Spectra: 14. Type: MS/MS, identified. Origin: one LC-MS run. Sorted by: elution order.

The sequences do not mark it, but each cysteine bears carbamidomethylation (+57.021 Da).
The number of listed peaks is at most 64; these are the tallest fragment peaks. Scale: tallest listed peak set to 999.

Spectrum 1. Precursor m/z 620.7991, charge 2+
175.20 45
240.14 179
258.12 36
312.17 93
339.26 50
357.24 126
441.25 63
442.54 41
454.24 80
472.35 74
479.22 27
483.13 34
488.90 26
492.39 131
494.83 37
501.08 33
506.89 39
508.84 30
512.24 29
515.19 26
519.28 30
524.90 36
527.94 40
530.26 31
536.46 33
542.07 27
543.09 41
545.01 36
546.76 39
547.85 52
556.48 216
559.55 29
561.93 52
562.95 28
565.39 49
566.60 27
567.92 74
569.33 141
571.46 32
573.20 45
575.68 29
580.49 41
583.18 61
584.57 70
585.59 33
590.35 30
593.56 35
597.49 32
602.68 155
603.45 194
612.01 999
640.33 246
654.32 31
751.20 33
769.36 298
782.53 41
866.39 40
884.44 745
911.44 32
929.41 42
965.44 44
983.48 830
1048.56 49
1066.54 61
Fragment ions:
mz,ion
175.20,y1
312.17,y2
441.25,y3
569.33,y4
640.33,y5
769.36,y6
884.44,y7
983.48,y8
492.39,y8²⁺
556.48,y9²⁺
258.12,b2
357.24,b3
472.35,b4
929.41,b8
1066.54,b9
866.39,y7-H2O
965.44,y8-H2O
240.14,b2-H2O
339.26,b3-H2O
454.24,b4-H2O
654.32,b6-H2O
911.44,b8-H2O
1048.56,b9-H2O
612.01,precursor-H2O²⁺
ID: EKVDEAQEHR
Assignment confidence: high
PTMs: none | Precursor mass error: -0.6 ppm | Stretches of unproven order: none

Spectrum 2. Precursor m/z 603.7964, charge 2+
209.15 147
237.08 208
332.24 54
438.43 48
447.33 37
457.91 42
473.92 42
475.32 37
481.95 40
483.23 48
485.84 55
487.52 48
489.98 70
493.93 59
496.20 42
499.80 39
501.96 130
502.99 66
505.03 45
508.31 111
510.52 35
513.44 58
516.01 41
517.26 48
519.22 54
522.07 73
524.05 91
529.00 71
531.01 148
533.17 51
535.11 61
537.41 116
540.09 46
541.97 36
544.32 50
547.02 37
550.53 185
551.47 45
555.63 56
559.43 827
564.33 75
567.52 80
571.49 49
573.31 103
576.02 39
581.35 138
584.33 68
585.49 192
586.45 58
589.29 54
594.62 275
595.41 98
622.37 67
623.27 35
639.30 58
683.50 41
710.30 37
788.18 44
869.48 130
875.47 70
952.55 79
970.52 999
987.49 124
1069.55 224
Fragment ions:
mz,ion
332.24,y4
447.33,y5
584.33,y6
683.50,y7
869.48,y9
970.52,y10
485.84,y10²⁺
1069.55,y11
237.08,b2
875.47,b8
531.01,b11²⁺
952.55,y10-H2O
209.15,a2
496.20,a5
594.62,precursor-H2O²⁺
ID: HVTGEVHDAGGK
Assignment confidence: high
PTMs: none | Precursor mass error: -0.5 ppm | Stretches of unproven order: G4-E5, A9-G11

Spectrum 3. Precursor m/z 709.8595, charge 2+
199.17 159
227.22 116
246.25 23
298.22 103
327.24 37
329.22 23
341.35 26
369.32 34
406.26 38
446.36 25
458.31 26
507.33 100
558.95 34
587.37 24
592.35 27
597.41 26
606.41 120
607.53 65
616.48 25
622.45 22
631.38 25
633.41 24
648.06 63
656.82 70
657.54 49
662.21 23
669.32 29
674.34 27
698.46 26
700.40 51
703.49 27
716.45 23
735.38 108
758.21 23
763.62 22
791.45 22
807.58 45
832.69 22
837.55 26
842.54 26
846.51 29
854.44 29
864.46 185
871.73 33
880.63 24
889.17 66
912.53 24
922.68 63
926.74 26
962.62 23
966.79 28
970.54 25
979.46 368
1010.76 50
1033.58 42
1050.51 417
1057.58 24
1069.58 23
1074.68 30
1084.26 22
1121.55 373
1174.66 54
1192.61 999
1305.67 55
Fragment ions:
mz,ion
406.26,y4
507.33,y5
606.41,y6
735.38,y7
864.46,y8
979.46,y9
1050.51,y10
1121.55,y11
1192.61,y12
1305.67,y13
227.22,b2
298.22,b3
369.32,b4
912.53,b9
846.51,y8-H2O
1033.58,y10-NH3
1174.66,y12-H2O
199.17,a2
341.35,a4
ID: IIAAADEEVTSGSR
Assignment confidence: high
PTMs: none | Precursor mass error: -0.3 ppm | Stretches of unproven order: S11-R14

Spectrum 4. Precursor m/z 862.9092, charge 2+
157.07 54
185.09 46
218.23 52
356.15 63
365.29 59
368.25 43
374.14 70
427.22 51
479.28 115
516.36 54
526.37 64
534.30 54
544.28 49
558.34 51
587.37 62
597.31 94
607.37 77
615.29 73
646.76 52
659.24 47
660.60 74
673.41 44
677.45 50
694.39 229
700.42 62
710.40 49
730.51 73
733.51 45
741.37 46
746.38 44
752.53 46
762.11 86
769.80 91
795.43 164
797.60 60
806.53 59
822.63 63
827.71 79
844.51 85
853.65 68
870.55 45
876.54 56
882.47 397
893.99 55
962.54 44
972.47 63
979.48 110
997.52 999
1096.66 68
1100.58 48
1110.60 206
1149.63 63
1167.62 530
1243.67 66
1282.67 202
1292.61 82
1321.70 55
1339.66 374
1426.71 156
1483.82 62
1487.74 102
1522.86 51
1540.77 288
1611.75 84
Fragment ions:
mz,ion
218.23,y2
365.29,y3
479.28,y4
607.37,y5
694.39,y6
795.43,y7
882.47,y8
997.52,y9
1110.60,y10
1167.62,y11
1282.67,y12
1339.66,y13
1426.71,y14
1483.82,y15
1540.77,y16
1611.75,y17
806.53,y17²⁺
185.09,b2
558.34,b7
615.29,b8
677.45,y6-NH3
979.48,y9-H2O
1149.63,y11-H2O
1321.70,y13-H2O
1522.86,y16-H2O
762.11,y16-H2O²⁺
368.25,b5-H2O
597.31,b8-H2O
710.40,b9-H2O
1100.58,b13-H2O
587.37,a8
700.42,a9
ID: IAGGSGDGIDSTSQNFAK
Assignment confidence: high
PTMs: none | Precursor mass error: +1.5 ppm | Stretches of unproven order: A17-K18

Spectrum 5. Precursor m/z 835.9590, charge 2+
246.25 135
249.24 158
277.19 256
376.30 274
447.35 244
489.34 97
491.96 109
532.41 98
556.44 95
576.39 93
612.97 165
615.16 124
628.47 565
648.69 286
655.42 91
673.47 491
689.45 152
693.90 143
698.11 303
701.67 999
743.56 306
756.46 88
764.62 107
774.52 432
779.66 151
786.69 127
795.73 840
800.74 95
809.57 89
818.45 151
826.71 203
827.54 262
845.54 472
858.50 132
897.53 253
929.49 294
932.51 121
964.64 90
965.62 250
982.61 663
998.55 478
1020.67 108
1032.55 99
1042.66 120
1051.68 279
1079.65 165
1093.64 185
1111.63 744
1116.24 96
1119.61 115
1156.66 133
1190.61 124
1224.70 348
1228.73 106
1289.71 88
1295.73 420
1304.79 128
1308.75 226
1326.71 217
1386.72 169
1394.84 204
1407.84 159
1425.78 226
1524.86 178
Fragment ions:
mz,ion
246.25,y2
489.34,y5
576.39,y6
673.47,y7
774.52,y8
845.54,y9
982.61,y10
491.96,y10²⁺
1111.63,y11
556.44,y11²⁺
1224.70,y12
612.97,y12²⁺
1295.73,y13
648.69,y13²⁺
1394.84,y14
698.11,y14²⁺
779.66,y15²⁺
277.19,b2
376.30,b3
447.35,b4
689.45,b6
897.53,b8
998.55,b9
1326.71,b13
1425.78,b14
1524.86,b15
655.42,y7-H2O
756.46,y8-H2O
1093.64,y11-H2O
1308.75,b13-H2O
1407.84,b14-H2O
249.24,a2
532.41,a5
ID: LYVAIEHATPSGSVVK
Assignment confidence: high
PTMs: none | Precursor mass error: -0.3 ppm | Stretches of unproven order: G12-S13

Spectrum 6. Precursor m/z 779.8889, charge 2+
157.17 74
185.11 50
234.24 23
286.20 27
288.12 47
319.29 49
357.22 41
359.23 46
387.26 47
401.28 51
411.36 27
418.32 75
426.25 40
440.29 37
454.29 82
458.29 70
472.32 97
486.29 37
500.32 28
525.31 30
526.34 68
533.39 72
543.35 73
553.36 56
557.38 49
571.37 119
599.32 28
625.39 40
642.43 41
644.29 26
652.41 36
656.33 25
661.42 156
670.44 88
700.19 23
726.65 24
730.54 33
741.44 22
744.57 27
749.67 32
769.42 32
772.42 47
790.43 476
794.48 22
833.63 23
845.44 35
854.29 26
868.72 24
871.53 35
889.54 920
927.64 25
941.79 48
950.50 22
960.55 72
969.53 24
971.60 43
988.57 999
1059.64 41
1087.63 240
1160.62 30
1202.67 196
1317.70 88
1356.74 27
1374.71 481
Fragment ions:
mz,ion
319.29,y3
418.32,y4
533.39,y5
661.42,y6
790.43,y7
889.54,y8
988.57,y9
1087.63,y10
1202.67,y11
1317.70,y12
1374.71,y13
744.57,y14²⁺
185.11,b2
357.22,b4
472.32,b5
571.37,b6
670.44,b7
769.42,b8
401.28,y4-NH3
644.29,y6-NH3
772.42,y7-H2O
871.53,y8-H2O
971.60,y9-NH3
454.29,b5-H2O
553.36,b6-H2O
652.41,b7-H2O
543.35,a6
642.43,a7
741.44,a8
ID: ALGDDVVVEQDVSGR
Assignment confidence: high
PTMs: none | Precursor mass error: -0.1 ppm | Stretches of unproven order: S13-R15

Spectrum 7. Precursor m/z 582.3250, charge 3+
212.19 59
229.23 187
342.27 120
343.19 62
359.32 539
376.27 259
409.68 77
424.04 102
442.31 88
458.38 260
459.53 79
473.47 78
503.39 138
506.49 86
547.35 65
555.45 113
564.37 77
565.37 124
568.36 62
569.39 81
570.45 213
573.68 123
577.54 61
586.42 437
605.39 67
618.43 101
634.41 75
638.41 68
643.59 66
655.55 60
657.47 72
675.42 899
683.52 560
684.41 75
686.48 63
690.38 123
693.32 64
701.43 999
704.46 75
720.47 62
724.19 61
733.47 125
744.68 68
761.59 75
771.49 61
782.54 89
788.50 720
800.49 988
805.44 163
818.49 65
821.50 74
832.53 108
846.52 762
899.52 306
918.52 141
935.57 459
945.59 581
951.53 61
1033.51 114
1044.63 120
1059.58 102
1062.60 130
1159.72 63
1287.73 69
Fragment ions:
mz,ion
359.32,y3
458.38,y4
586.42,y5
701.43,y6
800.49,y7
899.52,y8
1062.60,y9
724.19,y13²⁺
570.45,b6
683.52,b7
846.52,b8
424.04,b8²⁺
945.59,b9
473.47,b9²⁺
1044.63,b10
1159.72,b11
1287.73,b12
568.36,y5-H2O
569.39,y5-NH3
782.54,y7-H2O
733.47,b14-H2O²⁺
655.55,a7
459.53,y4 M+1
ID: IKGAAEIYVVDQVPSR
Assignment confidence: high
PTMs: none | Precursor mass error: +0.7 ppm | Stretches of unproven order: I1-G3, A4-E6, P14-R16

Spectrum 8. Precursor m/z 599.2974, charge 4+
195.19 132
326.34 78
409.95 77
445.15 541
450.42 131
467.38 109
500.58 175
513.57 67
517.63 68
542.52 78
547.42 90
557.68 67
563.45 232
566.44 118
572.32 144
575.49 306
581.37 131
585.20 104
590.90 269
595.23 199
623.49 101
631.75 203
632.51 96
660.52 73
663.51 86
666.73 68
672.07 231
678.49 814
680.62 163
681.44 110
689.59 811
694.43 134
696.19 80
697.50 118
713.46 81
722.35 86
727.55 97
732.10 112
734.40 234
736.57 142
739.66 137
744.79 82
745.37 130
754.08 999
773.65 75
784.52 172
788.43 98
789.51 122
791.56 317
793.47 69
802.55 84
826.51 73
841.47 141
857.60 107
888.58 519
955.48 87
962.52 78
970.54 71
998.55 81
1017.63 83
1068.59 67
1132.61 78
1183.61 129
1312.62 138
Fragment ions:
mz,ion
450.42,y3
563.45,y4
678.49,y5
791.56,y6
888.58,y7
445.15,y7²⁺
1017.63,y8
857.60,y14²⁺
696.19,y18³⁺
734.40,y19³⁺
195.19,b2
575.49,b11²⁺
631.75,b12²⁺
689.59,b13²⁺
754.08,b14²⁺
802.55,b15²⁺
660.52,y5-H2O
672.07,y11-H2O²⁺
793.47,b15-H2O²⁺
467.38,b9²⁺ or b5
595.23,precursor-H2O⁴⁺
ID: GHNASTLHDTDLDEPIDLFKR
Assignment confidence: high
PTMs: none | Precursor mass error: -0.3 ppm | Stretches of unproven order: G1-H2, A4-L7, H8-D11, F19-R21

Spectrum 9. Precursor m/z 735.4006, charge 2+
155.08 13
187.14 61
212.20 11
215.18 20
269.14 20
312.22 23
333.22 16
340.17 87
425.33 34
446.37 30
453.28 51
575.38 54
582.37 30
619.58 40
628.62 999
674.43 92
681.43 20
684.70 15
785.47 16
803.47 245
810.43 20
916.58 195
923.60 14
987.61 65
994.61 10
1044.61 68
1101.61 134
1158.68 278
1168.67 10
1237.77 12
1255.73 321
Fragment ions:
mz,ion
333.22,y3
446.37,y4
575.38,y5
674.43,y6
803.47,y7
916.58,y8
987.61,y9
1044.61,y10
1101.61,y11
1158.68,y12
1255.73,y13
628.62,y13²⁺
215.18,b2
312.22,b3
785.47,y7-H2O
1237.77,y13-H2O
619.58,y13-H2O²⁺
187.14,a2
ID: TLPGGGAIEVELASR
Assignment confidence: high
PTMs: none | Precursor mass error: -1.3 ppm | Stretches of unproven order: T1-L2, A13-R15

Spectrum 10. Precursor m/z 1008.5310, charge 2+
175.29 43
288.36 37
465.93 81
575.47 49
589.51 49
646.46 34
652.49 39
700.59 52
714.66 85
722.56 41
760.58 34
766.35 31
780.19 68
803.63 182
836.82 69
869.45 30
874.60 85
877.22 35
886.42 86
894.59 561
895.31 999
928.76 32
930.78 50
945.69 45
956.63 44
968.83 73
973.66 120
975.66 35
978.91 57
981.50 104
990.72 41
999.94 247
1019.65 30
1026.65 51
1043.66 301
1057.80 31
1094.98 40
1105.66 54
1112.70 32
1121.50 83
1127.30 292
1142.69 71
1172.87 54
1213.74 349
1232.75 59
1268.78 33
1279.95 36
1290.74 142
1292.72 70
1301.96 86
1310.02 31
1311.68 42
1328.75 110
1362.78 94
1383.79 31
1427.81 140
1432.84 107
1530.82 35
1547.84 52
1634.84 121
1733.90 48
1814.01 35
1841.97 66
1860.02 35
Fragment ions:
mz,ion
175.29,y1
1043.66,y9
1142.69,y10
1213.74,y11
1328.75,y12
894.59,y16²⁺
803.63,b7
874.60,b8
973.66,b9
1290.74,b12
1841.97,b17
1026.65,y9-NH3
1311.68,y12-NH3
956.63,b9-NH3
945.69,a9
1530.82,a14
1814.01,a17
714.66,y13²⁺ or b13²⁺
1427.81,y13 or b13
999.94,precursor-H2O²⁺
ID: IDGFRVDAVPYGHMLVAR
Assignment confidence: high
PTMs: none | Precursor mass error: +3.1 ppm | Stretches of unproven order: I1-D2, G3-V6, P10-G12, H13-A17

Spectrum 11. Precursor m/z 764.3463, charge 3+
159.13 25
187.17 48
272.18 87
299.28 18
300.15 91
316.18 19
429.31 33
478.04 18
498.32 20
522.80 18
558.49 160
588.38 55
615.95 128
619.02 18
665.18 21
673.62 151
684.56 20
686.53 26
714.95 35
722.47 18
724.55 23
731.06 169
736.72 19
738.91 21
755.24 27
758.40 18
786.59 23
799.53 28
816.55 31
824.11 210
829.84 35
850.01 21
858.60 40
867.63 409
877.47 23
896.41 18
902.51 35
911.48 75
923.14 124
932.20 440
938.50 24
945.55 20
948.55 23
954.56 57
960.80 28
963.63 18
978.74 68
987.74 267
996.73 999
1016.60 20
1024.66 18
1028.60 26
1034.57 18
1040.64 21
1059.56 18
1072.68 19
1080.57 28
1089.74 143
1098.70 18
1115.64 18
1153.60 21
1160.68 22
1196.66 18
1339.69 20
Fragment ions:
mz,ion
588.38,y5
816.55,y7
945.55,y8
1115.64,y10
558.49,y10²⁺
673.62,y12²⁺
731.06,y13²⁺
824.11,y14²⁺
867.63,y15²⁺
932.20,y16²⁺
996.73,y17²⁺
1089.74,y18²⁺
300.15,b2
429.31,b3
799.53,y7-NH3
858.60,y15-H2O²⁺
923.14,y16-H2O²⁺
987.74,y17-H2O²⁺
1080.57,y18-H2O²⁺
272.18,a2
159.13,immonium W
ID: LWEESWDDDAVEIDREAGR
Assignment confidence: high
PTMs: none | Precursor mass error: +1.4 ppm | Stretches of unproven order: A10-V11, I13-D14, R15-R19

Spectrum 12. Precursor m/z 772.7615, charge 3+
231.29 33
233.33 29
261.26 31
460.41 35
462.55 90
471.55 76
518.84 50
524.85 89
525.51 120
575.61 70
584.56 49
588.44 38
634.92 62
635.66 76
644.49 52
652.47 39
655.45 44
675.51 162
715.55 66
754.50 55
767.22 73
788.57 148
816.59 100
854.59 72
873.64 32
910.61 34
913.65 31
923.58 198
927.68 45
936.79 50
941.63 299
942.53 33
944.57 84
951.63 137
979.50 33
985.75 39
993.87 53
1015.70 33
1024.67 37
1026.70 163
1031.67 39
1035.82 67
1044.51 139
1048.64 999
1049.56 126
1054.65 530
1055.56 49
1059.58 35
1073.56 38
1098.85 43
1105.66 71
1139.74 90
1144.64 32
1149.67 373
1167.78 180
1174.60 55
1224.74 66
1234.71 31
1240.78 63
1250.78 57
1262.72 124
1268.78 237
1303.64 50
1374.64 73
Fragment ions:
mz,ion
460.41,y3
588.44,y4
675.51,y5
788.57,y6
951.63,y7
1048.64,y8
524.85,y8²⁺
1149.67,y9
1262.72,y10
854.59,b8
941.63,b9
471.55,b9²⁺
1054.65,b10
1167.78,b11
584.56,b11²⁺
1268.78,b12
634.92,b12²⁺
1031.67,y8-NH3
923.58,b9-H2O
462.55,b9-H2O²⁺
518.84,b10-H2O²⁺
1250.78,b12-H2O
913.65,a9
1026.70,a10
1139.74,a11
942.53,b9 M+1
1049.56,y8 M+1
1055.56,b10 M+1
ID: LAVRPTSESIITPYISQWVR
Assignment confidence: high
PTMs: none | Precursor mass error: -0.5 ppm | Stretches of unproven order: L1-E8, W18-R20

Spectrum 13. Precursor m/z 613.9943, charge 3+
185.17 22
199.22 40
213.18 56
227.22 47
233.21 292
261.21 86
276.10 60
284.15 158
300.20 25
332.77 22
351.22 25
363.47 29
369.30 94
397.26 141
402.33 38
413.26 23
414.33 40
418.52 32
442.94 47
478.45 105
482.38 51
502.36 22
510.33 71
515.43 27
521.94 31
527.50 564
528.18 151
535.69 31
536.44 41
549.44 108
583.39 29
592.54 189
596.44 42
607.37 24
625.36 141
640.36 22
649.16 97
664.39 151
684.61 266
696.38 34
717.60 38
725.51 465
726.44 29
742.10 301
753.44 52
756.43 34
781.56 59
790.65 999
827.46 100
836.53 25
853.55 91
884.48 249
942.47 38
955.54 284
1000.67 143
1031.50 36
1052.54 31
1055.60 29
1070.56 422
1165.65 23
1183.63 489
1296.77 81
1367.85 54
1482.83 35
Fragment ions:
mz,ion
402.33,y3
549.44,y4
664.39,y5
332.77,y5²⁺
827.46,y6
414.33,y6²⁺
884.48,y7
442.94,y7²⁺
955.54,y8
478.45,y8²⁺
1070.56,y9
1183.63,y10
592.54,y10²⁺
1296.77,y11
649.16,y11²⁺
1367.85,y12
684.61,y12²⁺
1482.83,y13
742.10,y13²⁺
790.65,y14²⁺
527.50,y14³⁺
261.21,b2
1052.54,y9-H2O
1165.65,y10-H2O
583.39,y10-H2O²⁺
781.56,y14-H2O²⁺
233.21,a2
ID: FLPDAILDAGYDFVRK
Assignment confidence: high
PTMs: none | Precursor mass error: +2.4 ppm | Stretches of unproven order: F1-L2, V14-K16

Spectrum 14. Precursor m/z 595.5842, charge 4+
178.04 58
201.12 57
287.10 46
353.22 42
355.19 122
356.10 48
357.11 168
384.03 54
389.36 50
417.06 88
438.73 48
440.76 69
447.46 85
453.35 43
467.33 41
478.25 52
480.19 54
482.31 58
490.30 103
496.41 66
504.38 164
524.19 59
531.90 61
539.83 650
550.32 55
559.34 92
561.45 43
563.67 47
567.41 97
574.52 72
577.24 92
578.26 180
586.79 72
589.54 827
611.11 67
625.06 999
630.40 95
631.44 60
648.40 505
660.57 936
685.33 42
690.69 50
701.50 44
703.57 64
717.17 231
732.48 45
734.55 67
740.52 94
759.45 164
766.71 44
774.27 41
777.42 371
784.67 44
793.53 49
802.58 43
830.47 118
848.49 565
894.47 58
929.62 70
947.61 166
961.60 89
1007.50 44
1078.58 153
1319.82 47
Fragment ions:
mz,ion
490.30,y4
648.40,y6
777.42,y7
848.49,y8
947.61,y9
480.19,b4
894.47,b8
1007.50,b9
504.38,b9²⁺
1078.58,b10
539.83,b10²⁺
589.54,b11²⁺
625.06,b12²⁺
417.06,b12³⁺
1319.82,b13
660.57,b13²⁺
717.17,b14²⁺
578.26,b17³⁺
630.40,y6-H2O
759.45,y7-H2O
830.47,y8-H2O
929.62,y9-H2O
734.55,y15-H2O²⁺
ID: ADHRIVMALAVAALVAEGTTTIR
Assignment confidence: high
PTMs: none | Precursor mass error: -1.1 ppm | Stretches of unproven order: A1-R4, I5-A8, G18-T19, T20-R23

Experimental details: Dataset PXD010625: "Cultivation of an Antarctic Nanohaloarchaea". Conditions of this sample: run type: fraction series; organism: Candidatus Nanohaloarchaeum antarcticus with Halorubrum lacusprofundi (enrichment co-culture); material: cells (whole cell protein extract); extract: SDS-PAGE gel slice, in-gel trypsin digest; fraction: gel slice 52-95 kDa. The peptides come from proteins digested with trypsin. Instrument | Orbitrap Fusion Lumos. Fragment masses are of low resolution, good to about 0.5 m/z.